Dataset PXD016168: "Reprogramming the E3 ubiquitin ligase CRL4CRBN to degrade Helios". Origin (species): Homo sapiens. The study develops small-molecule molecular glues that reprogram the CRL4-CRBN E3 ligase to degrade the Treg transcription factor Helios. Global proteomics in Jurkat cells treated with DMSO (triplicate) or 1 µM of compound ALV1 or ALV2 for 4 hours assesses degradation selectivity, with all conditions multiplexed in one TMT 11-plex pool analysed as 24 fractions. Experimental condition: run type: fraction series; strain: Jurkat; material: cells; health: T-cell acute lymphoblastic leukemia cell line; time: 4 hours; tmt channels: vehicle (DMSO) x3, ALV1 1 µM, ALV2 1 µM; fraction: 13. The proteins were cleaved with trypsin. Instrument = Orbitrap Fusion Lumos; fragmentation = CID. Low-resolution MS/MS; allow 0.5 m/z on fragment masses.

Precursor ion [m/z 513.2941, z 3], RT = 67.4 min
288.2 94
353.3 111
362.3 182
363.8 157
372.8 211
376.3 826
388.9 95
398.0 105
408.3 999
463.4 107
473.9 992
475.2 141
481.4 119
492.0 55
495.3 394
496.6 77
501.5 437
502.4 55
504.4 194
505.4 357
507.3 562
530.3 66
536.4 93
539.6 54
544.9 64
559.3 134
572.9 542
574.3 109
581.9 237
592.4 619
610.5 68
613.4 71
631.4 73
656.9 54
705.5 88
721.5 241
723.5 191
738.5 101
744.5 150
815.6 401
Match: [+229.1629]-AGTATLAMSEK[+229.1629]
Posterior probability: 0.99
Elemental formula: C60[13C]8H118N14[15N]2O21S; Bond coverage: 7 of 10; Protein match: VPS35 endosomal protein-sorting factor-like (VPS35L, Q7Z3J2); Organism: Homo sapiens; Observed mass: 1536.860 Da; Residues whose order the peaks leave open: A1-A4
Fragment assignments:
288.2 94 unassigned
353.3 111 unassigned
362.3 182 y4(2+)
363.8 157 b6-H2O(2+)
372.8 211 b6(2+)
376.3 826 y1
388.9 95 y5-H2O(2+)
398.0 105 y5(2+)
408.3 999 b7(2+)
463.4 107 unassigned
473.9 992 b8(2+)
475.2 141 unassigned
481.4 119 unassigned
492.0 55 unassigned
495.3 394 unassigned
496.6 77 unassigned
501.5 437 unassigned
502.4 55 unassigned
504.4 194 unassigned
505.4 357 y2
507.3 562 p-H2O(3+)
530.3 66 b4
536.4 93 unassigned
539.6 54 unassigned
544.9 64 unassigned
559.3 134 unassigned
572.9 542 b10-H2O(2+)
574.3 109 y3-H2O
581.9 237 b10(2+) or y9-H2O(2+)
592.4 619 y3
610.5 68 y10-H2O(2+)
613.4 71 b5-H2O
631.4 73 b5
656.9 54 unassigned
705.5 88 y4-H2O
721.5 241 unassigned
723.5 191 y4
738.5 101 unassigned
744.5 150 b6
815.6 401 b7